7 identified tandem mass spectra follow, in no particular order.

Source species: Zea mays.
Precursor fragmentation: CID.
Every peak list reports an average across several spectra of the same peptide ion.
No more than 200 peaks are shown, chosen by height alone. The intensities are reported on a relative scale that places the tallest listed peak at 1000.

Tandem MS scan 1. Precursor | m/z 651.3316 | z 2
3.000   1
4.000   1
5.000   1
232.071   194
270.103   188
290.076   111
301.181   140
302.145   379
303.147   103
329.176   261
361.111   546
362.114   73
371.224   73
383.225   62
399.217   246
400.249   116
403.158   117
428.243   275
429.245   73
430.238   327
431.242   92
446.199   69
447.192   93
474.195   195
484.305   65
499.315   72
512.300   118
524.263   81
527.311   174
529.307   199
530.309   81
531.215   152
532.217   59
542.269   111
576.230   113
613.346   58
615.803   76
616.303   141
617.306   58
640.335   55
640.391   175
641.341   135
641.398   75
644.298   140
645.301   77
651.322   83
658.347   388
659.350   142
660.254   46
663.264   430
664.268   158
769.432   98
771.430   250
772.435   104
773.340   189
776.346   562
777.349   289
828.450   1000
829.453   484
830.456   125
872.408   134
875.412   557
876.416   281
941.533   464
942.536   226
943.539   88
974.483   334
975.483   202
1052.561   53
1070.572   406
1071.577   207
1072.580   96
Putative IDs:
#1 AC(+57.02)ELGLEVKPW (confident)
Interpreted peaks: 232.07 -> b2+; 290.08 -> int C(+57.02)E; 302.15 -> y2+; 303.15 -> y2+ isotope; 361.11 -> b3+; 362.11 -> b3+ isotope; 399.22 -> int GLEV; 403.16 -> int C(+57.02)EL; 430.24 -> y3+; 431.24 -> y3+ isotope; 446.20 -> a4+; 474.20 -> b4+; 529.31 -> y4+; 530.31 -> y4+ isotope; 531.22 -> b5+; 532.22 -> b5+ isotope; 615.80 -> y10++; 616.30 -> a6+; 617.31 -> a6+ isotope; 640.34 -> y5-H2O+; 644.30 -> b6+; 645.30 -> b6+ isotope; 651.32 -> prec++; 658.35 -> y5+; 659.35 -> y5+ isotope; 771.43 -> y6+; 772.44 -> y6+ isotope; 773.34 -> b7+; 828.45 -> y7+; 829.45 -> y7+ isotope; 830.46 -> y7+ 2nd isotope; 872.41 -> b8+; 941.53 -> y8+; 942.54 -> y8+ isotope; 943.54 -> y8+ 2nd isotope; 1052.56 -> y9-H2O+; 1070.57 -> y9+; 1071.58 -> y9+ isotope; 1072.58 -> y9+ 2nd isotope

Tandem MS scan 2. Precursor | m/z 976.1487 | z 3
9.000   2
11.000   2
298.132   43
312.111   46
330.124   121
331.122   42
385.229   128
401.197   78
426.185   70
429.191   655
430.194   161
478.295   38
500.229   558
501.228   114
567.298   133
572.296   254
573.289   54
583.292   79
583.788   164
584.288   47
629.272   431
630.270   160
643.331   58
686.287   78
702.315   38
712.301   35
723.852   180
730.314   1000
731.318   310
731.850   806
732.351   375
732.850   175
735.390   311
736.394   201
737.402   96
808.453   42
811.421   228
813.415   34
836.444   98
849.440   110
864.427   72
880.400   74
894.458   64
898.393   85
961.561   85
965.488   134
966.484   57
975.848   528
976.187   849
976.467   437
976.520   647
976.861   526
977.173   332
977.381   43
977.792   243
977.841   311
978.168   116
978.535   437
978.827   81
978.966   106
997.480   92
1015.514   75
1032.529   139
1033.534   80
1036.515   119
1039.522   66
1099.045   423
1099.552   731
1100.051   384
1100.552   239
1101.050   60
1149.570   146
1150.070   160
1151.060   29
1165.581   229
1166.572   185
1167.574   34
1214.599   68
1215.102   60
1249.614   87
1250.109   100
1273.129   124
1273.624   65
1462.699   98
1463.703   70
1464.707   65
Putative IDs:
#1 (+42.01)-ATDVAETPAPLVDAAPEAPADAPAAPAADAK (probable)
Interpreted peaks: 298.13 -> int APE; 312.11 -> b3-H2O+; 330.12 -> b3+; 331.12 -> b3+ isotope; 401.20 -> a4+; 429.19 -> b4+; 430.19 -> b4+ isotope; 478.30 -> int PAPLV; 500.23 -> b5+; 501.23 -> b5+ isotope; 567.30 -> int PLVDAA; 572.30 -> y6+; 583.29 -> y13++; 629.27 -> b6+; 630.27 -> b6+ isotope; 643.33 -> y7+; 702.32 -> a7+; 712.30 -> b7-H2O+; 730.31 -> b7+; 731.32 -> b7+ isotope; 731.85 -> y16++; 732.35 -> y16++ isotope; 732.85 -> y16++ 2nd isotope; 811.42 -> y9+; 880.40 -> b9-H2O+; 898.39 -> b9+; 997.48 -> y11+; 1099.05 -> y24++; 1099.55 -> y24++ isotope; 1100.05 -> y24++ 2nd isotope; 1100.55 -> y24++ 3rd isotope; 1149.57 -> y25++; 1150.07 -> y25++ isotope; 1165.58 -> y13+; 1166.57 -> y13+ isotope; 1167.57 -> y13+ 2nd isotope; 1249.61 -> y27++; 1250.11 -> y27++ isotope; 1462.70 -> y16+; 1463.70 -> prec++

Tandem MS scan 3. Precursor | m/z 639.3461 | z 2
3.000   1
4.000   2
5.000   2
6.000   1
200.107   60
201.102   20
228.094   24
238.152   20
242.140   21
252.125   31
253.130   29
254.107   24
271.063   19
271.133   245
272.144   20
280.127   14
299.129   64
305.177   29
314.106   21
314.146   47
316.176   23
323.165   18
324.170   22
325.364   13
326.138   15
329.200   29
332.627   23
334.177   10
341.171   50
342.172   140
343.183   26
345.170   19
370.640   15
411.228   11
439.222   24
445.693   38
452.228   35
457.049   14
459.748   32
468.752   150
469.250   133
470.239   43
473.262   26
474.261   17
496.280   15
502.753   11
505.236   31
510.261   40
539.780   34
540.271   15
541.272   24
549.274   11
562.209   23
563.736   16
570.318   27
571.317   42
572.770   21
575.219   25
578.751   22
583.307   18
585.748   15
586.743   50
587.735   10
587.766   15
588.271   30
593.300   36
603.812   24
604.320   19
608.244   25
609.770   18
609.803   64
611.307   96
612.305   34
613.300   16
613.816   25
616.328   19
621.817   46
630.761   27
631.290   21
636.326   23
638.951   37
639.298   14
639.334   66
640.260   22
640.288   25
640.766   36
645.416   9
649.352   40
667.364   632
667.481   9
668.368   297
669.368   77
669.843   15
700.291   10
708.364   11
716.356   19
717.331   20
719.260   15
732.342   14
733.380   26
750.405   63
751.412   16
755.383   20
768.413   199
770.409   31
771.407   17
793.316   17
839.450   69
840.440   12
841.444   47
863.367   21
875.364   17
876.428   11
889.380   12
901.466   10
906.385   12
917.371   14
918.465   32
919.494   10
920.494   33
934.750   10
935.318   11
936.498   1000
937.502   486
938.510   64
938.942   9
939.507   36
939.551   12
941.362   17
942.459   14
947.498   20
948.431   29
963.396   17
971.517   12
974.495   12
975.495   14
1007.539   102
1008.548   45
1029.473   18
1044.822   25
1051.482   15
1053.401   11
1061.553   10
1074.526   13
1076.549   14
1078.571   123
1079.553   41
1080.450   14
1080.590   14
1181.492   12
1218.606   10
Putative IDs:
#1 AQAAPATPPPATGK (confident)
Interpreted peaks: 254.11 -> b3-NH3+; 271.13 -> b3+; 305.18 -> y3+; 341.17 -> int APAT; 342.17 -> b4+; 411.23 -> y9-H2O++; 439.22 -> b5+; 459.75 -> y10-H2O++; 468.75 -> y10++; 469.25 -> y10++ isotope; 473.26 -> y5+; 474.26 -> y5+ isotope; 510.26 -> b6+; 539.78 -> y12++; 570.32 -> y6+; 583.31 -> a7+; 593.30 -> b7-H2O+; 603.81 -> y13++; 604.32 -> y13++ isotope; 611.31 -> b7+; 612.31 -> b7+ isotope; 613.30 -> b7+ 2nd isotope; 639.33 -> prec++; 649.35 -> y7-H2O+; 667.36 -> y7+; 668.37 -> y7+ isotope; 669.37 -> y7+ 2nd isotope; 708.36 -> b8+; 750.41 -> y8-H2O+; 751.41 -> y8-H2O+ isotope; 768.41 -> y8+; 839.45 -> y9+; 840.44 -> y9+ isotope; 936.50 -> y10+; 937.50 -> y10+ isotope; 938.51 -> y10+ 2nd isotope; 939.51 -> y10+ 3rd isotope; 1007.54 -> y11+; 1008.55 -> y11+ isotope; 1061.55 -> y12-NH3+; 1074.53 -> b12+; 1078.57 -> y12+

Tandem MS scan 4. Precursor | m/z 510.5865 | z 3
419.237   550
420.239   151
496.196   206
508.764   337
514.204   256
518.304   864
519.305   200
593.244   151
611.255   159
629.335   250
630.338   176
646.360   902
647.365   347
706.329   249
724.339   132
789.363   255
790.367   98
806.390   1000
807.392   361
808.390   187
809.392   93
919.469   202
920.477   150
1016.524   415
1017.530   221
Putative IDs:
#1 ADTPEPLC(+57.02)QVMLR (confident)
Interpreted peaks: 419.24 -> y3+; 420.24 -> y3+ isotope; 496.20 -> b5-H2O+; 508.76 -> y8++; 514.20 -> b5+; 518.30 -> y4+; 519.31 -> y4+ isotope; 593.24 -> b6-H2O+; 611.26 -> b6+; 629.34 -> y5-NH3+; 630.34 -> y5-NH3+ isotope; 646.36 -> y5+; 647.37 -> y5+ isotope; 706.33 -> b7-H2O+; 724.34 -> b7+; 789.36 -> y6-NH3+; 790.37 -> y6-NH3+ isotope; 806.39 -> y6+; 807.39 -> y6+ isotope; 808.39 -> y6+ 2nd isotope; 809.39 -> y6+ 3rd isotope; 919.47 -> y7+; 920.48 -> y7+ isotope; 1016.52 -> y8+; 1017.53 -> y8+ isotope

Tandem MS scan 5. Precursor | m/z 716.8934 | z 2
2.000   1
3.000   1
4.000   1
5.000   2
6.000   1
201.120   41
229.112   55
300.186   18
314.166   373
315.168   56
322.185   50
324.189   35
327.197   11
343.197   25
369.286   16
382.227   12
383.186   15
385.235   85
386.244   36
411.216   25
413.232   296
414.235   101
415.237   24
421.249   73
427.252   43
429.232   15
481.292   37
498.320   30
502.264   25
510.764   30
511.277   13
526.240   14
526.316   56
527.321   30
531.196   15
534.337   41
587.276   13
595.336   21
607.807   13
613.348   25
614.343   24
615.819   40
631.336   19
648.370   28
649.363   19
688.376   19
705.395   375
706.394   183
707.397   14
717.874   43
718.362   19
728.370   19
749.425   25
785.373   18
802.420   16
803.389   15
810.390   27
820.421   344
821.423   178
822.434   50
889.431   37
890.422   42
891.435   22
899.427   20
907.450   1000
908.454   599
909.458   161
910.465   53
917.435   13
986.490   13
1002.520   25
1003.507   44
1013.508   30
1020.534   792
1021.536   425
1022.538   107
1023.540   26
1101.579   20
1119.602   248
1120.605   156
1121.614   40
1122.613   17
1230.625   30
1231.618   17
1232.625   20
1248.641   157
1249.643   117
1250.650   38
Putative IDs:
#1 AIEVLSDGNLVFR (confident)
Interpreted peaks: 201.12 -> int LS; 229.11 -> int EV; 300.19 -> int VLS; 314.17 -> b3+; 315.17 -> b3+ isotope; 322.19 -> y2+; 327.20 -> int NLV; 385.24 -> a4+; 386.24 -> a4+ isotope; 413.23 -> b4+; 414.24 -> b4+ isotope; 415.24 -> b4+ 2nd isotope; 421.25 -> y3+; 429.23 -> int EVLS; 498.32 -> a5+; 502.26 -> y9-NH3++; 510.76 -> y9++; 526.32 -> b5+; 527.32 -> b5+ isotope; 534.34 -> y4+; 595.34 -> b6-H2O+; 613.35 -> b6+; 615.82 -> y11-H2O++; 631.34 -> y5-NH3+; 648.37 -> y5+; 649.36 -> y5+ isotope; 688.38 -> y6-NH3+; 705.40 -> y6+; 706.39 -> y6+ isotope; 707.40 -> y6+ 2nd isotope; 728.37 -> b7+; 802.42 -> y7-H2O+; 803.39 -> y7-NH3+; 820.42 -> y7+; 821.42 -> y7+ isotope; 822.43 -> y7+ 2nd isotope; 889.43 -> y8-H2O+; 890.42 -> y8-NH3+; 891.44 -> y8-NH3+ isotope; 899.43 -> b9+; 907.45 -> y8+; 908.45 -> y8+ isotope; 909.46 -> y8+ 2nd isotope; 910.47 -> y8+ 3rd isotope; 1002.52 -> y9-H2O+; 1003.51 -> y9-NH3+; 1020.53 -> y9+; 1021.54 -> y9+ isotope; 1022.54 -> y9+ 2nd isotope; 1023.54 -> y9+ 3rd isotope; 1101.58 -> y10-H2O+; 1119.60 -> y10+; 1120.61 -> y10+ isotope; 1121.61 -> y10+ 2nd isotope; 1122.61 -> y10+ 3rd isotope; 1230.63 -> y11-H2O+; 1231.62 -> y11-H2O+ isotope; 1232.63 -> y11-H2O+ 2nd isotope; 1248.64 -> y11+; 1249.64 -> y11+ isotope; 1250.65 -> y11+ 2nd isotope

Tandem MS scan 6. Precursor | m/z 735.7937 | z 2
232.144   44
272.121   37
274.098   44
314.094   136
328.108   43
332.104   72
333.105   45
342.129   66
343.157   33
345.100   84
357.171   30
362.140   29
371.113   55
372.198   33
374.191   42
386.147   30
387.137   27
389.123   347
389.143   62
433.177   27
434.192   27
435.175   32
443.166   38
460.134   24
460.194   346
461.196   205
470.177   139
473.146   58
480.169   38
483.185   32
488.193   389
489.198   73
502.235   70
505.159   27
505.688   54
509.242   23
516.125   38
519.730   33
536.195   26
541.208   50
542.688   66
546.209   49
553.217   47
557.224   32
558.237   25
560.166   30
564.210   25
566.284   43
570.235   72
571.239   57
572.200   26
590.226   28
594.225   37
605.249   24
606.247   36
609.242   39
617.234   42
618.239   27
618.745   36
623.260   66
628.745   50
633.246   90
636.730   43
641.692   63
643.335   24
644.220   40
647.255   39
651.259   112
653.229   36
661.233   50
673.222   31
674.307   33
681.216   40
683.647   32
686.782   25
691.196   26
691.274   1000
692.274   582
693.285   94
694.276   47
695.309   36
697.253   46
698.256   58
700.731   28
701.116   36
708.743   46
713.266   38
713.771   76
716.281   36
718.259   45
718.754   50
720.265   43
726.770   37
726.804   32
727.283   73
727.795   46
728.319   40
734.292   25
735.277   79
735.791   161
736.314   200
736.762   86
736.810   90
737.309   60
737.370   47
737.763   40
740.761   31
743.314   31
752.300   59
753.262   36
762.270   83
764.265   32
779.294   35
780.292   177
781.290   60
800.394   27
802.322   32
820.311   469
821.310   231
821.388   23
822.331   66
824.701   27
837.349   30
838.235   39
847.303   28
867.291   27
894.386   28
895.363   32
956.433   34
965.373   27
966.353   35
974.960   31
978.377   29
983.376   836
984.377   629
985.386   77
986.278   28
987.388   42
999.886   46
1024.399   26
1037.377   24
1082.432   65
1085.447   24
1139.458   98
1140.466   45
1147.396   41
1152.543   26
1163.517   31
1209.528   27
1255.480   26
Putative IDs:
#1 DTN(+0.98)GVYEPC(+57.02)SDGR (confident)
Interpreted peaks: 272.12 -> int N(+0.98)GV; 274.10 -> int TN(+0.98)G; 314.09 -> b3-H2O+; 332.10 -> b3+; 371.11 -> b4-H2O+; 389.12 -> b4+; 434.19 -> y4+; 435.18 -> int N(+0.98)GVY; 460.19 -> a5+; 461.20 -> a5+ isotope; 470.18 -> b5-H2O+; 483.19 -> y8-H2O++; 488.19 -> b5+; 489.20 -> b5+ isotope; 570.24 -> y10++; 594.23 -> y5+; 618.75 -> y11-H2O++; 623.26 -> a6+; 633.25 -> b6-H2O+; 651.26 -> b6+; 691.27 -> y6+; 692.27 -> y6+ isotope; 693.29 -> y6+ 2nd isotope; 726.77 -> prec-H2O++; 727.28 -> prec-NH3++; 727.80 -> prec-NH3++ isotope; 735.79 -> prec++; 752.30 -> a7+; 762.27 -> b7-H2O+; 780.29 -> b7+; 781.29 -> b7+ isotope; 820.31 -> y7+; 821.31 -> y7+ isotope; 965.37 -> y8-H2O+; 966.35 -> y8-NH3+; 983.38 -> y8+; 984.38 -> y8+ isotope; 985.39 -> y8+ 2nd isotope; 1037.38 -> b9+; 1082.43 -> y9+; 1139.46 -> y10+; 1140.47 -> y10+ isotope

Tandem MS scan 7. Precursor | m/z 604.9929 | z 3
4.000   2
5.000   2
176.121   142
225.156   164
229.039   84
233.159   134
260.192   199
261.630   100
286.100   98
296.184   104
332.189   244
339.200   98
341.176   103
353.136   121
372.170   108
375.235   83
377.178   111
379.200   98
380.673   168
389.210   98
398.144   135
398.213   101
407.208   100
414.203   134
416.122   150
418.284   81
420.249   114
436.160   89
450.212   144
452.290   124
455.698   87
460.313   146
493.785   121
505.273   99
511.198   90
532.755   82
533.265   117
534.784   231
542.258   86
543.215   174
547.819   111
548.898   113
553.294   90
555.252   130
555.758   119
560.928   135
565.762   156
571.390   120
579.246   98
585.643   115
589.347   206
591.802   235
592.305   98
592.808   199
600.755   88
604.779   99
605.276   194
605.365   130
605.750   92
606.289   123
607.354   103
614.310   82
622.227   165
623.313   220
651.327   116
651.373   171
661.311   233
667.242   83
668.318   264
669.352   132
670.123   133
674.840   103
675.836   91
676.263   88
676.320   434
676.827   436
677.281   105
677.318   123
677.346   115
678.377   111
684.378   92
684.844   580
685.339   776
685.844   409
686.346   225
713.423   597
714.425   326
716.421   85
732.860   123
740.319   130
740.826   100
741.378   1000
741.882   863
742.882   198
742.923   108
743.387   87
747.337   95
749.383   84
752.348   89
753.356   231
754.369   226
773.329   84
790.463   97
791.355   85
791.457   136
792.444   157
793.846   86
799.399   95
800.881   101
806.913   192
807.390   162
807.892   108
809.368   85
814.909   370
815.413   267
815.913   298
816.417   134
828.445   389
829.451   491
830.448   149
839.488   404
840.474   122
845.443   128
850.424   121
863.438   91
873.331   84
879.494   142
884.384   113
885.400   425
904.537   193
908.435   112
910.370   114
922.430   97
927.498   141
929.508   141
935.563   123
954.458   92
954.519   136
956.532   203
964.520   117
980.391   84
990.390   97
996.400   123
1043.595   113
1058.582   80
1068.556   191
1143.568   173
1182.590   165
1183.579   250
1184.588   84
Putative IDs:
#1 ALFLWNNDHIESLIK (confident)
Interpreted peaks: 260.19 -> y2+; 332.19 -> b3+; 414.20 -> int LWN; 420.25 -> y7++; 460.31 -> y4+; 534.78 -> y9++; 589.35 -> y5+; 591.80 -> y10++; 592.31 -> y10++ isotope; 668.32 -> b11-H2O++; 676.32 -> y11-NH3++; 676.83 -> y11-NH3++ isotope; 677.32 -> y11-NH3++ 2nd isotope; 684.84 -> y11++; 685.34 -> y11++ isotope; 685.84 -> y11++ 2nd isotope; 686.35 -> y11++ 3rd isotope; 732.86 -> y12-NH3++; 741.38 -> y12++; 741.88 -> y12++ isotope; 814.91 -> y13++; 815.41 -> y13++ isotope; 815.91 -> y13++ 2nd isotope; 816.42 -> y13++ 3rd isotope; 839.49 -> y7+; 954.52 -> y8+; 1068.56 -> y9+; 1182.59 -> y10+